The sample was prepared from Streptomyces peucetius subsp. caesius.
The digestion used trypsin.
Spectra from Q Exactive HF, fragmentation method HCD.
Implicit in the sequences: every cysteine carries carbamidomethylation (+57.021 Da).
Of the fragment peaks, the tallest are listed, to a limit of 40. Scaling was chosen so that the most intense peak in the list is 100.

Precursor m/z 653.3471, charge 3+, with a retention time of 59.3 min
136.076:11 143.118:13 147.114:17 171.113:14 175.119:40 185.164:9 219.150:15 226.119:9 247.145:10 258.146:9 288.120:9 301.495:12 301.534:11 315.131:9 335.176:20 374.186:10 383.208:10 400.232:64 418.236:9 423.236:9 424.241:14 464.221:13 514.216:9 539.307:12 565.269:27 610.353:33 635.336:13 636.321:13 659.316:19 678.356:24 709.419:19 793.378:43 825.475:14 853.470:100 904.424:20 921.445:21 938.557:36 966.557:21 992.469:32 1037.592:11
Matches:
1) RPWVAVSGLAQDLTEGMK 99%
Precursor mass error: +5.3 ppm
Matched intensity: 67%
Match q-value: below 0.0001
Measured neutral mass: 1957.019 Da
Identified fragments: 147.114 (y1+), 335.176 (y3+), 464.221 (y4+), 565.269 (y5+), 678.356 (y6+), 793.378 (y7+), 921.445 (y8+), 992.469 (y9+), 539.307 (b4+), 610.353 (b5+), 709.419 (b6+), 853.470 (b8+), 966.557 (b9+), 1037.592 (b10+), 904.424 (y8-NH3+), 418.236 (b8-H2O++), 825.475 (a8+), 938.557 (a9+), 143.118 (internal-VA-CO), 171.113 (internal-VA), 258.146 (internal-AVS), 288.120 (internal-TEG), 315.131 (internal-AQD), 383.208 (internal-PWV)